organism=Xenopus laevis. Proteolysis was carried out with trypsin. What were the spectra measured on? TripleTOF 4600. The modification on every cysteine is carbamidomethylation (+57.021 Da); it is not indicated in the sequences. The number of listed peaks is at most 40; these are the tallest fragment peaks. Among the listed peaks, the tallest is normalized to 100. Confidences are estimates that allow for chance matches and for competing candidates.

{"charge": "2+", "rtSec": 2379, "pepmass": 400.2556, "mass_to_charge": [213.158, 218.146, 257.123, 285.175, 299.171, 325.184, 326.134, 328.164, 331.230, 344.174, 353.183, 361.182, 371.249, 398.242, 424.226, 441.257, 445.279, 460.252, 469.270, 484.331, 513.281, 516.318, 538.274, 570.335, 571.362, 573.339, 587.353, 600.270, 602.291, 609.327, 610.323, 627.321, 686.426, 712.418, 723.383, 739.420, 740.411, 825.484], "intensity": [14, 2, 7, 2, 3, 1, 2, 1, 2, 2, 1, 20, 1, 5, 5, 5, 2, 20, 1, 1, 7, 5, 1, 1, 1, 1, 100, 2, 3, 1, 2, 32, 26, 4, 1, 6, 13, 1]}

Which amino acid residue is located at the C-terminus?
Lysine, K.

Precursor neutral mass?
798.497 Da = 2 × (m/z − 1.00728).

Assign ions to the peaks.
218.146: y2 +AK; 331.230: y3 +L; 445.279: y4 +N; 516.318: y5 +A; 587.353: y6 +A; 686.426: y7 +V; 213.158: b2 +IV; 469.270: b5 +AAN; 570.335: y6-NH3; 257.123: int. AAN; 299.171: int. ANL

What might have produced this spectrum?
  IVAANLAK (very high, 99%)

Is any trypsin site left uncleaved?
No.

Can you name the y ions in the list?
y2, y3, y4, y5, y6 and y7.